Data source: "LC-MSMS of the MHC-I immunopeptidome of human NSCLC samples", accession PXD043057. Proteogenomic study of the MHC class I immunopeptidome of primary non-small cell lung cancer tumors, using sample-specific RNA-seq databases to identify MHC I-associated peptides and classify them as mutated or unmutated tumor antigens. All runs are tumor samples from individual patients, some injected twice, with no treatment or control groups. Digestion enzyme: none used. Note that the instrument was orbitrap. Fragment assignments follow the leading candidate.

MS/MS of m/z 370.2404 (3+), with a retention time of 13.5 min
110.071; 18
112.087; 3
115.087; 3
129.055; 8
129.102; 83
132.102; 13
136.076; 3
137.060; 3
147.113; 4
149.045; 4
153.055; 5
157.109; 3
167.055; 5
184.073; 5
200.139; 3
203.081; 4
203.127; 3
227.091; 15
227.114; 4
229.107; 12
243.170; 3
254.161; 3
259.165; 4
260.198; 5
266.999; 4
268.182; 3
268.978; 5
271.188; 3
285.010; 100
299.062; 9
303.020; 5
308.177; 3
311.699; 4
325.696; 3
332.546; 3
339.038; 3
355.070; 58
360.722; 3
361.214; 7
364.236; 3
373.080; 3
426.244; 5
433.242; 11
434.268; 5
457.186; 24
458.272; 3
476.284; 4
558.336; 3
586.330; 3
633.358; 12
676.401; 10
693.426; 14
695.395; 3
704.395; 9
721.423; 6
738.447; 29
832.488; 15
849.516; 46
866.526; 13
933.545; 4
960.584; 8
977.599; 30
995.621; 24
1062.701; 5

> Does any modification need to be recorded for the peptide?
No.

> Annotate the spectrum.
110.07 imm H | 112.09 imm R-NH3 | 132.10 y1 | 157.11 b2²⁺ | 243.17 y2-NH3 | 260.20 y2 | 325.70 b5²⁺ | 361.21 b6²⁺ | 364.24 prec-H2O³⁺ | 433.24 b3-NH3 | 633.36 b5-NH3 | 693.43 a6 | 704.40 b6-NH3 | 721.42 b6 | 832.49 b7-NH3 | 849.52 b7 | 960.58 b8-NH3

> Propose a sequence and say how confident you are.
RRHLSAKKL [0.99]